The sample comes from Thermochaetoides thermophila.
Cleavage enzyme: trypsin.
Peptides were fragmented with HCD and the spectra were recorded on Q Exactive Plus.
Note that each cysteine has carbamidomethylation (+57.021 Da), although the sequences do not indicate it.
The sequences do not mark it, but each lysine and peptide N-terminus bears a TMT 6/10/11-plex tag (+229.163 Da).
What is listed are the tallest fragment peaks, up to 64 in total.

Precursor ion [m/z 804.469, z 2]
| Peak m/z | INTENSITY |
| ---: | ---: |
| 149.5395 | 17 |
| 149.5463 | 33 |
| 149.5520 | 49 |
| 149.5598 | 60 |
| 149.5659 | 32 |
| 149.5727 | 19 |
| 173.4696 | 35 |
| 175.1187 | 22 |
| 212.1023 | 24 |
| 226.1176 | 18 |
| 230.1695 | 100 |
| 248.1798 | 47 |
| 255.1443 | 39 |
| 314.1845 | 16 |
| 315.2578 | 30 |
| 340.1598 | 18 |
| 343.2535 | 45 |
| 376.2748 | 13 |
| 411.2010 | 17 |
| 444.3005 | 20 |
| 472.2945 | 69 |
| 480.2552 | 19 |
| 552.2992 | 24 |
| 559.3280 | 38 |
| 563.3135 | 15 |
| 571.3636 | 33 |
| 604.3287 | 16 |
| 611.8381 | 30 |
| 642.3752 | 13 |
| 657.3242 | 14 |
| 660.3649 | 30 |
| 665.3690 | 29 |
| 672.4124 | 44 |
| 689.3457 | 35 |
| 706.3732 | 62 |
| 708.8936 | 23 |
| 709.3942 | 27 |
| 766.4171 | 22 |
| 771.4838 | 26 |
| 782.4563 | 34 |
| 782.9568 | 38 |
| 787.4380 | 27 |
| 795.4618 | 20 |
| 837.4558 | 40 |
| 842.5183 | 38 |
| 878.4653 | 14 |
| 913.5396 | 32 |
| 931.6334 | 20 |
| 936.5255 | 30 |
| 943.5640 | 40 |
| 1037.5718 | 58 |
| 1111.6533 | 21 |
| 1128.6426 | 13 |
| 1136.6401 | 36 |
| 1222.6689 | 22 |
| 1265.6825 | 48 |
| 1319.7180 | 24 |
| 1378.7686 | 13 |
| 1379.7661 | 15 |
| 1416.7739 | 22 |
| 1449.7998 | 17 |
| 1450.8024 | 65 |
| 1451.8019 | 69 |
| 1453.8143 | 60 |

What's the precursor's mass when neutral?
Mass (neutral) 1606.923 Da, computed as (m/z − 1.00728) × 2.

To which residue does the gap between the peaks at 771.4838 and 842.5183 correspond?
The gap amounts to 71.0345; the matching residue is alanine (A) at residue mass 71.0371.

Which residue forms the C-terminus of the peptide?
Arginine (R).

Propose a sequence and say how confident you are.
- LEVTVATPAPQPR, probability 0.99

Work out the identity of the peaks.
175.12 -> y1 | 230.17 -> cleaved tag | 255.14 -> y2-NH3 | 315.26 -> a1 | 343.25 -> b1 | 444.30 -> a2 | 472.29 -> b2 | 480.26 -> y4-NH3 | 571.36 -> b3 | 665.37 -> y6 | 672.41 -> b4 | 766.42 -> y7 | 771.48 -> b5 | 795.46 -> precursor-H2O^2 | 837.46 -> y8 | 842.52 -> b6 | 936.53 -> y9 | 943.56 -> b7 | 1037.57 -> y10 | 1111.65 -> b9 | 1136.64 -> y11 | 1265.68 -> y12

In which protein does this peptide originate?
Histone deacetylase-like protein (CTHT_0038040, G0S896, Chaetomium thermophilum), residues 654 to 666.

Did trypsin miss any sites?
Zero.